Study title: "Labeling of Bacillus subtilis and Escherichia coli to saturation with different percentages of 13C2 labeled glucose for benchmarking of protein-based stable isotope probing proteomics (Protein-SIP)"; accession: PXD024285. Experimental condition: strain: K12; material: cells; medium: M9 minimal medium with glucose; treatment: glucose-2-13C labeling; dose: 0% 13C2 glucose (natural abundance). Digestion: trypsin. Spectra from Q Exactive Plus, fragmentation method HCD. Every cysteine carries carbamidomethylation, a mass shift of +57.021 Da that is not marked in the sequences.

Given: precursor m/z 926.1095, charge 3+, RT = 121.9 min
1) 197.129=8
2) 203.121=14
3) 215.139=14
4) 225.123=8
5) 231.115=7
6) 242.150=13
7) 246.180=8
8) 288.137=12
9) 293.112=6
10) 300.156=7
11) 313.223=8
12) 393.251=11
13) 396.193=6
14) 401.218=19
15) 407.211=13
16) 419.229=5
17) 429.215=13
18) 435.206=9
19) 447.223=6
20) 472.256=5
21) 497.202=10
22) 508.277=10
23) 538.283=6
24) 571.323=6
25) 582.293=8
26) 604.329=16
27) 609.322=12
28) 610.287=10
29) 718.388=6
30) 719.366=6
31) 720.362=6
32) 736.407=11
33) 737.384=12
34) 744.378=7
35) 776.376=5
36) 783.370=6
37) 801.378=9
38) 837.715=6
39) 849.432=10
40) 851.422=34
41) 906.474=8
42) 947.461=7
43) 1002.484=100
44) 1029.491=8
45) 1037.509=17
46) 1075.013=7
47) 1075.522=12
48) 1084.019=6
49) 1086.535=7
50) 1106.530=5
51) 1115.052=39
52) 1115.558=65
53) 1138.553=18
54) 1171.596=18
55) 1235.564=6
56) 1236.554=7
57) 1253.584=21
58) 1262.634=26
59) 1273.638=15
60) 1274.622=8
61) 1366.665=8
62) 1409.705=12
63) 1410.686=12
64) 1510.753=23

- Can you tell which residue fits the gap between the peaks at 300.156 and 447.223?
  The gap comes to 147.067. The residue that fits is phenylalanine (F), residue mass 147.068.

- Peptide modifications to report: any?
  Negative.

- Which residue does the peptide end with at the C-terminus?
  K (lysine).

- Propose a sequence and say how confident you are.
  EIGFYPVGTGPYELDTWNQTDFVK (99%)

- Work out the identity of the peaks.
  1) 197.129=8 y3^2
2) 203.121=14 none
3) 215.139=14 a2
4) 225.123=8 b2-18
5) 231.115=7 none
6) 242.150=13 none
7) 246.180=8 y2
8) 288.137=12 none
9) 293.112=6 none
10) 300.156=7 b3
11) 313.223=8 none
12) 393.251=11 y3
13) 396.193=6 none
14) 401.218=19 none
15) 407.211=13 none
16) 419.229=5 a4
17) 429.215=13 b4-18
18) 435.206=9 none
19) 447.223=6 b4
20) 472.256=5 none
21) 497.202=10 none
22) 508.277=10 y4
23) 538.283=6 none
24) 571.323=6 none
25) 582.293=8 a5
26) 604.329=16 none
27) 609.322=12 y5
28) 610.287=10 b5
29) 718.388=6 none
30) 719.366=6 y6-18
31) 720.362=6 y6-17
32) 736.407=11 none
33) 737.384=12 y6
34) 744.378=7 none
35) 776.376=5 none
36) 783.370=6 none
37) 801.378=9 none
38) 837.715=6 none
39) 849.432=10 none
40) 851.422=34 y7
41) 906.474=8 none
42) 947.461=7 none
43) 1002.484=100 none
44) 1029.491=8 none
45) 1037.509=17 y8
46) 1075.013=7 y19-18^2
47) 1075.522=12 y19-17^2
48) 1084.019=6 y19^2
49) 1086.535=7 none
50) 1106.530=5 none
51) 1115.052=39 none
52) 1115.558=65 none
53) 1138.553=18 y9
54) 1171.596=18 none
55) 1235.564=6 y10-18
56) 1236.554=7 y10-17
57) 1253.584=21 y10
58) 1262.634=26 none
59) 1273.638=15 none
60) 1274.622=8 none
61) 1366.665=8 y11
62) 1409.705=12 none
63) 1410.686=12 none
64) 1510.753=23 none
Likely co-fragmented peptide: ALGVTFFLPEGDAISASR [z=2] - b3 at 242.150, b7 at 736.407, y10 at 1002.484, y12 at 1262.634, y13 at 1409.705, y14 at 1510.753